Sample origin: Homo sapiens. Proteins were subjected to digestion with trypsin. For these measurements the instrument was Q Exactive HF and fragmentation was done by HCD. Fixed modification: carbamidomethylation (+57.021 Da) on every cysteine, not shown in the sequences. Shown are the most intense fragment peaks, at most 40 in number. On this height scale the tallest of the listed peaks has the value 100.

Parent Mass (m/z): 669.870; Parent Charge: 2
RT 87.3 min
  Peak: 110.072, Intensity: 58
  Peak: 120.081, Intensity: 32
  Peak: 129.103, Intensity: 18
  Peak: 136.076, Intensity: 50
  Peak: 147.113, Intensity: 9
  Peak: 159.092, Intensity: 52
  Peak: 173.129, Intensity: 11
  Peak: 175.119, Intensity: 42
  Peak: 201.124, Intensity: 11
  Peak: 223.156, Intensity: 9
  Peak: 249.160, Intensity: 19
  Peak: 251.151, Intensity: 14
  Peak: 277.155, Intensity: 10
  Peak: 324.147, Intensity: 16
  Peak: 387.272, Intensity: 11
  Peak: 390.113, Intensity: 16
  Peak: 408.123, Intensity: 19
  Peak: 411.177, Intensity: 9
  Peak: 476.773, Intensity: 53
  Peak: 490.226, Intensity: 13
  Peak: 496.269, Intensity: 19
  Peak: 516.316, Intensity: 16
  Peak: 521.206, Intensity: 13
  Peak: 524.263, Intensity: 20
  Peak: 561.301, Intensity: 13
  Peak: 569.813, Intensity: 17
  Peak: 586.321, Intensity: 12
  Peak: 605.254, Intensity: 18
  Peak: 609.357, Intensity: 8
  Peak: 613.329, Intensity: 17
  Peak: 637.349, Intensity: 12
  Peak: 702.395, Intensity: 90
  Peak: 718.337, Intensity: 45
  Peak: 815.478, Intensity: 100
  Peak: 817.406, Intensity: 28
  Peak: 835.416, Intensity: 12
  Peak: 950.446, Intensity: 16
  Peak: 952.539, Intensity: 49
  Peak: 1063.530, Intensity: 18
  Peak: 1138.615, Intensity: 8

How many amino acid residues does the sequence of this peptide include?
10 residues long.

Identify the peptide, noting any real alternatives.
1. LSWHLWEVLR (confidence 99%)

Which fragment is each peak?
m/z 110.072: immonium H
m/z 159.092: immonium W
m/z 173.129: a2
m/z 175.119: y1
m/z 201.124: b2
m/z 223.156: int. HL-CO
m/z 251.151: int. HL
m/z 324.147: int. WH
m/z 387.272: y3
m/z 411.177: int. SWH
m/z 476.773: y7²⁺
m/z 496.269: a4
m/z 516.316: y4
m/z 524.263: b4
m/z 561.301: y8-NH3²⁺
m/z 569.813: y8²⁺
m/z 609.357: a5
m/z 613.329: y9²⁺
m/z 637.349: b5
m/z 702.395: y5
m/z 815.478: y6
m/z 952.539: y7
m/z 1138.615: y8

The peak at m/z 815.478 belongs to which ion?
The ion y6 gives the peak at m/z 815.478; it corresponds to the last 6 residues (LWEVLR), charge 1+.

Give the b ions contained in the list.
b2, b4 and b5.

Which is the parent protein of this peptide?
Nuclear pore complex protein Nup98-Nup96 (NUP98, P52948), residues 1524 to 1533.